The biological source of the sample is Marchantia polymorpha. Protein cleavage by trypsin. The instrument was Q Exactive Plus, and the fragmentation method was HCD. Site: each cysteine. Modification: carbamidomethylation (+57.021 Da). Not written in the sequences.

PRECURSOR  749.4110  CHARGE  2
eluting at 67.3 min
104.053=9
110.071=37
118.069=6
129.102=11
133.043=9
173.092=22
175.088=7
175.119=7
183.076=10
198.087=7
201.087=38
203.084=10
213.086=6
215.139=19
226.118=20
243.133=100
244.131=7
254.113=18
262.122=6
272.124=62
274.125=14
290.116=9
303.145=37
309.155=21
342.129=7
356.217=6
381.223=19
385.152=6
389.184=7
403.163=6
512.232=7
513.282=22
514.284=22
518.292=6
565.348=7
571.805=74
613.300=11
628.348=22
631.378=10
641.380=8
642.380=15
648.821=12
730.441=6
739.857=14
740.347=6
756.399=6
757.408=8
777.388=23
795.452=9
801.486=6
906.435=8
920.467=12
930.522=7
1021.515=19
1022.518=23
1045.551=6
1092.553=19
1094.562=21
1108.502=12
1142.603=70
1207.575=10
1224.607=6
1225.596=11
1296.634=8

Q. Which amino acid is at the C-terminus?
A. Lysine (K)

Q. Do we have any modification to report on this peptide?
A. Negative.

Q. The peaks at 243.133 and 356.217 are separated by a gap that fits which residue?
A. Spacing 113.084 -> leucine or isoleucine (L/I), residue mass 113.084.

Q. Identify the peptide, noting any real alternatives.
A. LEIPDEAVIENKK
Probability correct: 99%
Competing matches: none in contention

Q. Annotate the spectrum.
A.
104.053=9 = n/a
110.071=37 = n/a
118.069=6 = n/a
129.102=11 = y(1)-H2O
133.043=9 = n/a
173.092=22 = n/a
175.088=7 = n/a
175.119=7 = n/a
183.076=10 = n/a
198.087=7 = n/a
201.087=38 = n/a
203.084=10 = n/a
213.086=6 = n/a
215.139=19 = a(2)
226.118=20 = n/a
243.133=100 = b(2)
244.131=7 = n/a
254.113=18 = n/a
262.122=6 = n/a
272.124=62 = n/a
274.125=14 = n/a
290.116=9 = n/a
303.145=37 = n/a
309.155=21 = n/a
342.129=7 = int PDE
356.217=6 = b(3)
381.223=19 = n/a
385.152=6 = n/a
389.184=7 = n/a
403.163=6 = n/a
512.232=7 = int PDEAV
513.282=22 = n/a
514.284=22 = n/a
518.292=6 = y(4)
565.348=7 = n/a
571.805=74 = y(10)++
613.300=11 = n/a
628.348=22 = y(11)++
631.378=10 = y(5)
641.380=8 = n/a
642.380=15 = n/a
648.821=12 = n/a
730.441=6 = y(6)
739.857=14 = n/a
740.347=6 = n/a
756.399=6 = n/a
757.408=8 = n/a
777.388=23 = n/a
795.452=9 = n/a
801.486=6 = y(7)
906.435=8 = n/a
920.467=12 = n/a
930.522=7 = y(8)
1021.515=19 = n/a
1022.518=23 = n/a
1045.551=6 = y(9)
1092.553=19 = n/a
1094.562=21 = n/a
1108.502=12 = n/a
1142.603=70 = y(10)
1207.575=10 = n/a
1224.607=6 = n/a
1225.596=11 = n/a
1296.634=8 = n/a

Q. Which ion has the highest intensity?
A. The ion b(2) accounts for m/z 243.133: the first 2 residues (LE), charge 1+.